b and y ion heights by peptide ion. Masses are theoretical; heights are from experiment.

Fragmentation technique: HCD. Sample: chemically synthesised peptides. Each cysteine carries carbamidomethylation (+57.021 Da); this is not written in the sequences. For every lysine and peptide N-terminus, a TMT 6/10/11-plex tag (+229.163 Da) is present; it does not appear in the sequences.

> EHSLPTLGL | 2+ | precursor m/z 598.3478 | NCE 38
132.102 6 y1
189.123 12 y2
302.207 7 y3
348.698 32 b4^2
359.213 10 b1
397.224 8 b5^2
403.255 2 y4
447.748 13 b6^2
496.272 19 b2
500.308 14 y5
504.290 1 b7^2
583.304 67 b3
696.388 100 b4
793.441 2 b5
894.488 8 b6
1064.594 1 b8

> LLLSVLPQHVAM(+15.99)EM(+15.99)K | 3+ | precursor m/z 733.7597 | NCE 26
343.254 9 b1
376.276 13 y1
456.338 4 b2
485.251 4 y6^2
523.311 9 y2
553.780 26 y7^2
569.422 4 b3
615.892 78 b9^2
652.354 13 y3
656.454 4 b4
665.426 100 b10^2
666.336 61 y9^2
700.945 39 b11^2
722.878 4 y10^2
755.523 22 b5
774.463 17 b12^2
799.389 17 y4
815.928 9 y12^2
838.984 13 b13^2
868.607 57 b6
870.426 57 y5
872.470 9 y13^2
912.502 4 b14^2
929.012 9 y14^2
969.495 17 y6
1093.718 17 b8

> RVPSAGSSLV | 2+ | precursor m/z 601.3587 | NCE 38
118.086 5 y1
231.170 14 y2
370.734 3 b5^2
386.271 9 b1
399.245 6 b6^2
442.761 27 b7^2
485.340 5 b2
486.277 100 b8^2
542.819 41 b9^2
669.424 1 b4
717.378 3 y8
740.462 2 b5
797.483 3 b6
884.515 6 b7
971.547 19 b8
1084.631 3 b9

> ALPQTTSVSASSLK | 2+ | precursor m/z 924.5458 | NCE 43
301.207 100 b1
376.276 23 y1
414.291 40 b2
489.360 7 y2
511.344 1 b3
576.392 6 y3
639.403 4 b4
663.424 7 y4
734.461 4 y5
740.450 2 b5
821.493 8 y6
841.498 1 b6
920.561 2 y7
928.530 1 b7
1007.593 2 y8
1108.641 1 y9
1209.689 1 y10